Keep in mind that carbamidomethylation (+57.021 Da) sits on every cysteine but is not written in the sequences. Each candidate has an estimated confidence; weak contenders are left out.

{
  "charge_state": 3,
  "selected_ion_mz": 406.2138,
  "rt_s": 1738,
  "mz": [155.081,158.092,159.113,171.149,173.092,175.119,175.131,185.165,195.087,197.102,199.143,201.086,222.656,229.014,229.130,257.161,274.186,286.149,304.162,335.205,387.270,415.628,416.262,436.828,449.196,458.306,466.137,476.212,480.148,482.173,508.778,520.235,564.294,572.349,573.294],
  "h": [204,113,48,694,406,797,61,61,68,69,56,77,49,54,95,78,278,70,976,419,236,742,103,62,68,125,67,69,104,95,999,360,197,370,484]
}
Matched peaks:
| m/z | ion |
|---|---|
| 175.12 | y1 |
| 274.19 | y2 |
| 387.27 | y3 |
| 458.31 | y4 |
| 508.78 | y9^2+ |
| 573.29 | y10^2+ |
| 201.09 | b2 |
| 158.09 | y1-NH3 |
| 257.16 | y2-NH3 |
| 564.29 | y10-H2O^2+ |
| 173.09 | a2 |
| 286.15 | int. RE |
Putative IDs:
  AEGREDTAIVR - high, 99%
Modifications: none
Chemical formula: C49H85N17O19
Calculated monoisotopic mass: 1215.6208 Da
Mass error: -1.0 ppm
Explained intensity: 44%
Bonds covered: 6 of 10
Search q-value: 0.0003
Protein match: 2-oxoglutarate dehydrogenase E1 component (sucA, Q9I3D3)
Protein positions: 842-852
Species: Pseudomonas aeruginosa
Order taken from the database: G3-T7

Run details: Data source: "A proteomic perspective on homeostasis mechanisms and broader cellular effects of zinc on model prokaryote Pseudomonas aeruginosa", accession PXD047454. Sample: Pseudomonas aeruginosa PAO1. Conditions of this sample: material: cells; medium: M9 minimal medium; time: 16 h (mid-log phase). The enzyme used for digestion was trypsin. Acquisition was done on Q Exactive.